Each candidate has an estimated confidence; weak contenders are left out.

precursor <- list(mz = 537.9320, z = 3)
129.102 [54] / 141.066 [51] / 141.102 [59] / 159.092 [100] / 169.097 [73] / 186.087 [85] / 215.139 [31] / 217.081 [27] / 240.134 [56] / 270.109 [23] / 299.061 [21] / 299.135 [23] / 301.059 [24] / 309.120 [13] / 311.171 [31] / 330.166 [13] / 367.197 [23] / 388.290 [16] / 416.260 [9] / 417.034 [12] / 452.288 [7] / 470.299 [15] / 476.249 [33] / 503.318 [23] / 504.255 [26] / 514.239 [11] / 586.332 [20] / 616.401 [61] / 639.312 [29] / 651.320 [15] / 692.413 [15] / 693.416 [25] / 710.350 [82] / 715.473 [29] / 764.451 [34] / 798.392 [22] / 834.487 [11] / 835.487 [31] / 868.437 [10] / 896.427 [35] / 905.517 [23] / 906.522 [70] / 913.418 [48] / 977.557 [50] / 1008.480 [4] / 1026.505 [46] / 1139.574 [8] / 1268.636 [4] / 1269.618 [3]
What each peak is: 367.197 -> y3 +GYK | 504.255 -> y4 +H | 651.320 -> y5 +F | 798.392 -> y6 +F | 913.418 -> y7 +D | 1026.505 -> y8 +L | 1268.636 -> y10 +EI | 186.087 -> b2 +AN | 129.102 -> y1-18
Best hit: ANASEILDFFHGYK
How sure: near certain, 99%
Other possibilities: n/a
PTMs: none
Precursor mass error: +0.8 ppm
Matched intensity: 21%
Protein match: RNA-binding protein 12B-A (Rbm12b1, Q80YR9)
Protein's organism: Mus musculus
Neutral mass: 1610.774 Da

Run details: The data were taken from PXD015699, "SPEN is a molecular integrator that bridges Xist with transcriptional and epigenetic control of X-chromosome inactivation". The sample derives from Mus musculus. The sample: material: nuclear extract; extract: GFP-trap immunoprecipitate. The proteins were cleaved with trypsin. Fragment spectra were generated by HCD and measured on Q Exactive HF-X.